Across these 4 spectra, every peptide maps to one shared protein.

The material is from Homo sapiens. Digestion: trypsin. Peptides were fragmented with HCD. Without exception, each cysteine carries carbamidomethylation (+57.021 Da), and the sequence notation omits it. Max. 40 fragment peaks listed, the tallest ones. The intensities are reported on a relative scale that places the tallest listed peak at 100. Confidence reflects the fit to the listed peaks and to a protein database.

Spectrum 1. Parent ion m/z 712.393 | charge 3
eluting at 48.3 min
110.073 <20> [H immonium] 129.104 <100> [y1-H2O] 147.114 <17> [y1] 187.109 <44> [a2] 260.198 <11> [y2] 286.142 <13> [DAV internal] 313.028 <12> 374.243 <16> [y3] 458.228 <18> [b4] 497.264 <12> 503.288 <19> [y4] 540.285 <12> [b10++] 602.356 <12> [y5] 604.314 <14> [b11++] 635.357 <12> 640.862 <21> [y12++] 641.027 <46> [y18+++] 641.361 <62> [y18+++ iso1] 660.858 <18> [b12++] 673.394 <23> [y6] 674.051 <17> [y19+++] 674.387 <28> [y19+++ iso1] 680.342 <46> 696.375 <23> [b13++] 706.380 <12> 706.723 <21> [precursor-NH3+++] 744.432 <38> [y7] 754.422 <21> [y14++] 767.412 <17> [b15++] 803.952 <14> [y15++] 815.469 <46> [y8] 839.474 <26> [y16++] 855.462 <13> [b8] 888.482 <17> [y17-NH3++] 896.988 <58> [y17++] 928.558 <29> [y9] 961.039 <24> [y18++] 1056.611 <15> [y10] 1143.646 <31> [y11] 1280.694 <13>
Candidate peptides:
- DVKDAVVQHSQLAAAVENLK	0.99

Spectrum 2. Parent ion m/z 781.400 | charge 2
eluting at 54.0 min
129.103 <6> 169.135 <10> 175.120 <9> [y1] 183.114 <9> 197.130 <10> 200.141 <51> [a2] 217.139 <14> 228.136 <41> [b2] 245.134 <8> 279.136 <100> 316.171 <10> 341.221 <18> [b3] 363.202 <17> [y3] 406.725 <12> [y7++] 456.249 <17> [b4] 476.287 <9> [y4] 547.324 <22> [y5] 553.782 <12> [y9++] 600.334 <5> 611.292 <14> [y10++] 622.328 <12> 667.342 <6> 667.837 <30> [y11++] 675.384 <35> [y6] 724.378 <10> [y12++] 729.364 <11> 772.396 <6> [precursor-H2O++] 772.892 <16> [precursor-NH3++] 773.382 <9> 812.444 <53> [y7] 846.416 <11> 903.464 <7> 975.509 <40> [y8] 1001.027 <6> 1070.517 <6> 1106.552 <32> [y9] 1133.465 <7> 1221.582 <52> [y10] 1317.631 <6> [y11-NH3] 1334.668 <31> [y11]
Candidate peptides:
- NLLN[Deamidated]MYHQALSTR	0.99

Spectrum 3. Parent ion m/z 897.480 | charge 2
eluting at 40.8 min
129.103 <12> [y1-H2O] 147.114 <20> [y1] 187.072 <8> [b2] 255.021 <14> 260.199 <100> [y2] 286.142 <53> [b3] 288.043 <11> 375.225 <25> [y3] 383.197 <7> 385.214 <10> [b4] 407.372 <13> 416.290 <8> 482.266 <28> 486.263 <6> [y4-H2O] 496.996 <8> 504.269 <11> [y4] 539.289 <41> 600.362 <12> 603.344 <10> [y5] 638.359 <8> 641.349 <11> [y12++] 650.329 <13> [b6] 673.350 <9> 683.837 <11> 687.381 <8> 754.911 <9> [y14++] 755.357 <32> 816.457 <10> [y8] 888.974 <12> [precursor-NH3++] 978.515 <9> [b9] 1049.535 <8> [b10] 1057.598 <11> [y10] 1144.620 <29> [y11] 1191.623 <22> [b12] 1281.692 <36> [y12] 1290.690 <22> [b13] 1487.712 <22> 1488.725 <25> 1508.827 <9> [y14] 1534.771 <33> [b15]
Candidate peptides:
- DAVVQHSQLAAAVEN[Deamidated]LK	0.99

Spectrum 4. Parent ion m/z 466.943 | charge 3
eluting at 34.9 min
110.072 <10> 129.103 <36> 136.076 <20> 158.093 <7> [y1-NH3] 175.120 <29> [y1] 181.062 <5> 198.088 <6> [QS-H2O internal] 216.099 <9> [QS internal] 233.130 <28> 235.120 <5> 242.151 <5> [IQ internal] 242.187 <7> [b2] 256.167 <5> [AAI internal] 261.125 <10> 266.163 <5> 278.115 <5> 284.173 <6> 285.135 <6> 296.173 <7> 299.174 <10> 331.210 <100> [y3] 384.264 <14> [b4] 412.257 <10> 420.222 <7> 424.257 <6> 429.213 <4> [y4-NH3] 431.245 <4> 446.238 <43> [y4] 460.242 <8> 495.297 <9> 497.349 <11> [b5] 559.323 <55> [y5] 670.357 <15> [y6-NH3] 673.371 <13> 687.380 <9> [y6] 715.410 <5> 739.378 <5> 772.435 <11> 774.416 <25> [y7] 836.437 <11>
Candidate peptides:
- LKAAIQSQLDGVR	0.99

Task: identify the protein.
Exocyst complex component 3 (EXOC3, O60645).

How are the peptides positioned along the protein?
LKAAIQSQLDGVR (47-59), DVKDAVVQHSQLAAAVENLK (98-117), DAVVQHSQLAAAVENLK (101-117), NLLNMYHQALSTR (310-322).

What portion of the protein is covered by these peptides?
6% of the protein: 46 of 745 residues.